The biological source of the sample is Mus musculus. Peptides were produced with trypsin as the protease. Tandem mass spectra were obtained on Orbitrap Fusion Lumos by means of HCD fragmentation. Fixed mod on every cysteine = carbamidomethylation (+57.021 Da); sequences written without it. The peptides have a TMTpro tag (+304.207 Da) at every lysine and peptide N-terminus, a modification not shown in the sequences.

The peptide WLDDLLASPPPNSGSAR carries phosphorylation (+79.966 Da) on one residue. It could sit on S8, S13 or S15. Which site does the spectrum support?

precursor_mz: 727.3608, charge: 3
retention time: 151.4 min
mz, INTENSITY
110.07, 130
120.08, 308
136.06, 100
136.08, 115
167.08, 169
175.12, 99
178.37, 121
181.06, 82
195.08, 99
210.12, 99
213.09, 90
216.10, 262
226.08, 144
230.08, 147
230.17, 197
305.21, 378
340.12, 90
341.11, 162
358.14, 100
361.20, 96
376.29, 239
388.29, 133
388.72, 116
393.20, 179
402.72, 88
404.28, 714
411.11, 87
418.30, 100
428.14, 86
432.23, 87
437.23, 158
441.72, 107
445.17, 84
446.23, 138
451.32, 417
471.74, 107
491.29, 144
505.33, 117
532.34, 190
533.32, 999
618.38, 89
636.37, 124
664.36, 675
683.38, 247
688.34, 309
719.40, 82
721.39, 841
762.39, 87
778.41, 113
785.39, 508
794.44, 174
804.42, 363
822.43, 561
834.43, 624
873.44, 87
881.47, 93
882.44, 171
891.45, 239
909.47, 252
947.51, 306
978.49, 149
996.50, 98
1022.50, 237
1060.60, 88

The location is S8: WLDDLLAS(ph)PPPNSGSAR. With the modification on S8 there is a fit to y8²⁺ at 393.20, y7 at 688.34 and y8 at 785.39; with it on S13 there is not. Checked against y8²⁺ at 393.20, y7 at 688.34 and y8 at 785.39: S8 fits, no fit for S15.

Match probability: 0.99
Annotated peaks:
- 175.12: y1 +R
- 688.34: y7
- 785.39: y8 +P
- 393.20: y8²⁺
- 882.44: y9 +P
- 441.72: y9²⁺
- 491.29: b1 +W
- 719.40: b3 +LD
- 834.43: b4 +D
- 947.51: b5 +L
- 1060.60: b6 +L
- 1022.50: y11-H3PO4
- 216.10: internal-GSA
- 305.21: intact tag